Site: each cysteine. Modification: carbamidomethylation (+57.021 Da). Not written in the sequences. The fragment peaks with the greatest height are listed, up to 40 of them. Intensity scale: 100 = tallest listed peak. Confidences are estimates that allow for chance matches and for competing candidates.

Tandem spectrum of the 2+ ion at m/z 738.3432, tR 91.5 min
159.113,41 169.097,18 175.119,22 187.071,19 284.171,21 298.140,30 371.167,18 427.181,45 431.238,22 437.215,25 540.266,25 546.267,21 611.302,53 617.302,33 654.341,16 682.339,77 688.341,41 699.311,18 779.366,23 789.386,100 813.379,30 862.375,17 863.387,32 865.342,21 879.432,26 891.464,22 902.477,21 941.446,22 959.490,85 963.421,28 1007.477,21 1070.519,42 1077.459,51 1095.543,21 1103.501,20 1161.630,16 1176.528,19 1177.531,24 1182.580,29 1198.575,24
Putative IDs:
1. EGIVNTYFDFDR (prob. 0.99)
Mods: none
Precursor mass error: -0.7 ppm
Matched intensity: 18%
Cleavages seen: 8 of 11
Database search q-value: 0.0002
Precursor neutral mass: 1474.672 Da
Stretches of unproven order: E1-G2, F8-D9, F10-D11
Ion assignments:
159.113,41(n/a) 169.097,18(n/a) 175.119,22(y1) 187.071,19(b2) 284.171,21(n/a) 298.140,30(n/a) 371.167,18(n/a) 427.181,45(n/a) 431.238,22(n/a) 437.215,25(y3) 540.266,25(n/a) 546.267,21(n/a) 611.302,53(n/a) 617.302,33(n/a) 654.341,16(n/a) 682.339,77(n/a) 688.341,41(n/a) 699.311,18(y5) 779.366,23(n/a) 789.386,100(n/a) 813.379,30(n/a) 862.375,17(y6) 863.387,32(n/a) 865.342,21(n/a) 879.432,26(n/a) 891.464,22(n/a) 902.477,21(n/a) 941.446,22(n/a) 959.490,85(n/a) 963.421,28(y7) 1007.477,21(n/a) 1070.519,42(n/a) 1077.459,51(y8) 1095.543,21(n/a) 1103.501,20(n/a) 1161.630,16(n/a) 1176.528,19(y9) 1177.531,24(y9 isotope) 1182.580,29(n/a) 1198.575,24(n/a)

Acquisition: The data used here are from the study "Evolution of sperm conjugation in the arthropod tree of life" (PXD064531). The digest was prepared with trypsin. The spectra were recorded on Orbitrap Fusion Lumos.